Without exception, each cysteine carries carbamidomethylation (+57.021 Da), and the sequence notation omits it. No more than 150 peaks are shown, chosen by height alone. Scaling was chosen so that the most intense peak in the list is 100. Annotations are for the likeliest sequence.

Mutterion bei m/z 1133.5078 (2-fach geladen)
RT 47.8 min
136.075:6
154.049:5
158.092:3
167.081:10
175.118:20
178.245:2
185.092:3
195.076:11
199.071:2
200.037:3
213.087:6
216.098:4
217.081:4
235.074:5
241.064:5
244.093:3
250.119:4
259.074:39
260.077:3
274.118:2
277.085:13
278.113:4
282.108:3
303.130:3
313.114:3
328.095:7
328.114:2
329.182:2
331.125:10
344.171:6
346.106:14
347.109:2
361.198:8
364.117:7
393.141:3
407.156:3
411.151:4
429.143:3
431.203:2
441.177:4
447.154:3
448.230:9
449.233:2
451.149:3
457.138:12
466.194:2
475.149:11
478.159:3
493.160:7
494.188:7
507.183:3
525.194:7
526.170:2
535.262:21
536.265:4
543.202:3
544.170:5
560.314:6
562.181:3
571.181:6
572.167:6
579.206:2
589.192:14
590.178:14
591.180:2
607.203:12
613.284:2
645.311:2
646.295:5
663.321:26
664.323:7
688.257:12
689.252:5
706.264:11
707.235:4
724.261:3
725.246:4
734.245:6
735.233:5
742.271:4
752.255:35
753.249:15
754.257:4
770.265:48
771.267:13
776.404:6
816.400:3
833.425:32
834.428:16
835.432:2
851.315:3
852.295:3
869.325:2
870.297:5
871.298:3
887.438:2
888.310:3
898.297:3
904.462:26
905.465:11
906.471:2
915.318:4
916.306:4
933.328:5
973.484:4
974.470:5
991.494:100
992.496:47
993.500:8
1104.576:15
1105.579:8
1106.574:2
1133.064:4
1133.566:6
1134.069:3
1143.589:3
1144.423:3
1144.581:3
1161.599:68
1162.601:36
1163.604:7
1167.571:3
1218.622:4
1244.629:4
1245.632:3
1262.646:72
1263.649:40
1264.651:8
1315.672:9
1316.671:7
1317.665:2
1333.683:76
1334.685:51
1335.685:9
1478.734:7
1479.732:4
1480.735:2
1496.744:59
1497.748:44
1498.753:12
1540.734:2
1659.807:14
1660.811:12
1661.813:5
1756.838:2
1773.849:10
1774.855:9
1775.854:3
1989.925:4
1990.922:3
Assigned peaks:
y1	175.118
y2	361.198
y3	448.230
y4	535.262
y5	663.321
y6	776.404
y7	833.425
y8	904.462
y9	991.494
y10	1104.576
y11	1161.599
y12	1262.646
y13	1333.683
y14	1496.744
y15	1659.807
y16	1773.849
y16^2	887.438
y18	1989.925
b2	277.085
b3	364.117
b4	493.160
b5	607.203
b6	770.265
b7	933.328
y1-17	158.092
y2-17	344.171
y3-17	431.203
y5-18	645.311
y5-17	646.295
y7-17	816.400
y9-18	973.484
y9-17	974.470
y11-18	1143.589
y11-17	1144.581
y12-18	1244.629
y13-18	1315.672
y14-18	1478.734
y16-17	1756.838
b2-64	213.087
b2-18	259.074
b3-18	346.106
b4-18	475.149
b5-64	543.202
b5-18	589.192
b5-17	590.178
b6-64	706.264
b6-18	752.255
b7-64	869.325
b7-18	915.318
b7-17	916.306
b10-18	1144.423
a5	579.206
a6	742.271
int(SE-18)	199.071
int(QS)	216.098
int(SE)	217.081
int(M(ox)S)	235.074
int(EN)	244.093
int(NY-28)	250.119
int(SW)	274.118
int(NY)	278.113
int(QSS)	303.130
int(SEN-18)	313.114
int(IQS)	329.182
int(SEN)	331.125
int(ENY)	407.156
int(NYY)	441.177
int(M(ox)SEN)	478.159
int(SENY)	494.188
imm. Y	136.075
b2-18 isotope	260.077
b3-18 isotope	347.109
y3 isotope	449.233
y4 isotope	536.265
b5-17 isotope	591.180
y5 isotope	664.323
b6 isotope	771.267
y7 isotope	834.428
y7 2nd isotope	835.432
y8 isotope	905.465
y8 2nd isotope	906.471
y9 isotope	992.496
y9 2nd isotope	993.500
y10 isotope	1105.579
y10 2nd isotope	1106.574
y11 isotope	1162.601
y11 2nd isotope	1163.604
y12-18 isotope	1245.632
y12 isotope	1263.649
y12 2nd isotope	1264.651
y13-18 isotope	1316.671
y13-18 2nd isotope	1317.665
y13 isotope	1334.685
y13 2nd isotope	1335.685
y14-18 isotope	1479.732
y14-18 2nd isotope	1480.735
y14 isotope	1497.748
y14 2nd isotope	1498.753
y15 isotope	1660.811
y15 2nd isotope	1661.813
y16 isotope	1774.855
y16 2nd isotope	1775.854
y18 isotope	1990.922
Best candidate: (ac)-SM(ox)SENYYATGLSAGIQSSWR
Probability correct: 0.45
Alternative assignments: (ac)-SM(ox)SENYYATGISAGIQSSWR - 0.45
Precursor neutral mass: 2265.001 Da

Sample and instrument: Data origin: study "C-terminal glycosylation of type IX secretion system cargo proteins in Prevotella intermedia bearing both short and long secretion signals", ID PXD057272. Sample species: Prevotella intermedia ATCC 25611 = DSM 20706. Conditions of this sample: strain: ATCC 25611; medium: brain-heart infusion and tryptic soy broth with hemin, vitamin K and cysteine; time: 24 h growth. The protease here was trypsin. What were the spectra measured on? Orbitrap Fusion Lumos.